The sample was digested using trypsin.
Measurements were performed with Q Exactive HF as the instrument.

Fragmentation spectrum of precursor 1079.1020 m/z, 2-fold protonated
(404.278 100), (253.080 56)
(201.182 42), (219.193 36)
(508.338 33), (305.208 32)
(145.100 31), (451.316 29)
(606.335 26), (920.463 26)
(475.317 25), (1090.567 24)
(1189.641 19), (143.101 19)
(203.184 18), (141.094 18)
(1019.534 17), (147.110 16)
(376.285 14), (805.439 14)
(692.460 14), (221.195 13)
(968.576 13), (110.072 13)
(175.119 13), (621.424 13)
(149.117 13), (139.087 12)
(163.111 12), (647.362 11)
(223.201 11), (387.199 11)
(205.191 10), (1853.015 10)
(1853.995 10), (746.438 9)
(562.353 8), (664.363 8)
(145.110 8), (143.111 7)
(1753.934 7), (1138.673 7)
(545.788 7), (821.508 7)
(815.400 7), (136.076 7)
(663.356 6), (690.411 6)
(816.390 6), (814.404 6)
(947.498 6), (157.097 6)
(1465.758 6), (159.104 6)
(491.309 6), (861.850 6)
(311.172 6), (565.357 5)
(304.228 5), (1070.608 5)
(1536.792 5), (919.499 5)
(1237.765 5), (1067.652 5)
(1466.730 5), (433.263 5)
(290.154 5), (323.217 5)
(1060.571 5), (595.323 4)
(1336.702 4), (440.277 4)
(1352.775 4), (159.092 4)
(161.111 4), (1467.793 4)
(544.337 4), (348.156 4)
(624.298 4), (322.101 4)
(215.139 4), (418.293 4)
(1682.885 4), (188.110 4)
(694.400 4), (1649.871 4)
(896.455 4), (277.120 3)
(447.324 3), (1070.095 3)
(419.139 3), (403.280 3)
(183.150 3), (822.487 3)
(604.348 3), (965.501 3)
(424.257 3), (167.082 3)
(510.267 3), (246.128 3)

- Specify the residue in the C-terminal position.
  It is lysine (K).

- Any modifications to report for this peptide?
  Yes, it bears an iTRAQ 8-plex tag on the N-terminus and an iTRAQ 8-plex tag on K15.

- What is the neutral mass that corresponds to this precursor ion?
  2156.189 Da, which is the difference m/z − 1.00728 multiplied by 2.

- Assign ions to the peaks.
  451.316 is y1+; 508.338 is y2+; 621.424 is y3+; 692.460 is y4+; 821.508 is y5+; 968.576 is y6+; 1067.652 is y7+; 1138.673 is y8+; 1237.765 is y9+; 1352.775 is y10+; 1467.793 is y11+; 1682.885 is y13+; 1753.934 is y14+; 404.278 is b1+; 475.317 is b2+; 562.353 is b3+; 690.411 is b4+; 805.439 is b5+; 920.463 is b6+; 1019.534 is b7+; 1090.567 is b8+; 1189.641 is b9+; 1336.702 is b10+; 1465.758 is b11+; 1536.792 is b12+; 1649.871 is b13+; 491.309 is y2-NH3+; 544.337 is b3-H2O+; 376.285 is a1+; 447.324 is a2+; 1070.095 is precursor-H2O++; 1070.608 is precursor-NH3++; 277.120 is internal FE; 348.156 is internal FEA

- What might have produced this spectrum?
  [iTRAQ8plex]-VASQDDVAVFEALGK[iTRAQ8plex] (prob. 0.99)

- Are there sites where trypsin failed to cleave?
  No.

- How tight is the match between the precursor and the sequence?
  Theory gives m/z 1079.1042; the error is then -2.0 ppm.

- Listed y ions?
  y1, y2, y3, y4, y5, y6, y7, y8, y9, y10, y11, y13 and y14.

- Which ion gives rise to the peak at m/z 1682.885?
  The signal at m/z 1682.885 corresponds to y13+, namely the last 13 residues (SQDDVAVFEALGK), charge 1+.